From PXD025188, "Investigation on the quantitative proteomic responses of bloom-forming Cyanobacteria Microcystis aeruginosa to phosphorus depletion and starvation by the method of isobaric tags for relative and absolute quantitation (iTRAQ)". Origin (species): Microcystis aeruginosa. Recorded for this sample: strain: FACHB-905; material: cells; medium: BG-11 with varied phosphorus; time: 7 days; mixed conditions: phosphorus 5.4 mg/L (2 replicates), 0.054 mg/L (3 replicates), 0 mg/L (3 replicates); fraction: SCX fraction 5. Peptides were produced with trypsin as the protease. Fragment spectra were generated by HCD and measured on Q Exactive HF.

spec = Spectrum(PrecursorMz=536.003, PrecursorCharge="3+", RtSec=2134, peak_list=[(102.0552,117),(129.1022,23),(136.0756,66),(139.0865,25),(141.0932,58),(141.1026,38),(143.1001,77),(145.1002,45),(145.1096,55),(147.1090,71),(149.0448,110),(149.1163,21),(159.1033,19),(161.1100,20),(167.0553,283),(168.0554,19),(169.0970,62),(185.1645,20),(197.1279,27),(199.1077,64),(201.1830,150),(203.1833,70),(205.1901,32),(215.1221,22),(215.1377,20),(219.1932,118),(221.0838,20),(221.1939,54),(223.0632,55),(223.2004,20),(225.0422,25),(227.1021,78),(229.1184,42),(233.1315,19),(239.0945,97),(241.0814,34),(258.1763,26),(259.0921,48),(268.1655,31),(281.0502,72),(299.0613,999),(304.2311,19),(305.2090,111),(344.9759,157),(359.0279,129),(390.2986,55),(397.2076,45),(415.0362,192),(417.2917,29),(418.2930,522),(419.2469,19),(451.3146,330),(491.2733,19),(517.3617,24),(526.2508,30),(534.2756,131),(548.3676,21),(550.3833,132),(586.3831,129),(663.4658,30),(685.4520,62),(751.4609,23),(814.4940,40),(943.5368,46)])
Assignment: (itraq8)-IPAVQ(deam)ELVK(itraq8)
Chance of being right: 99%
Also possible: none in contention
Molecular formula: C60[13C]14H128N16[15N]2O20; Explained intensity: 30%; Protein: Chaperone protein DnaK (dnaK, B0JTZ6); Residues: 341-349; Order not shown by the fragments: P2-A3
Marked peaks: 102.06 immonium E, 268.17 int(PAV), 305.21 intact tag, 390.30 a1, 397.21 int(PAVQ(deam)), 418.29 b1, 451.31 y1, 526.25 int(PAVQ(deam)E), 550.38 y2, 586.38 b3, 663.47 y3, 685.45 b4, 814.49 b5, 943.54 b6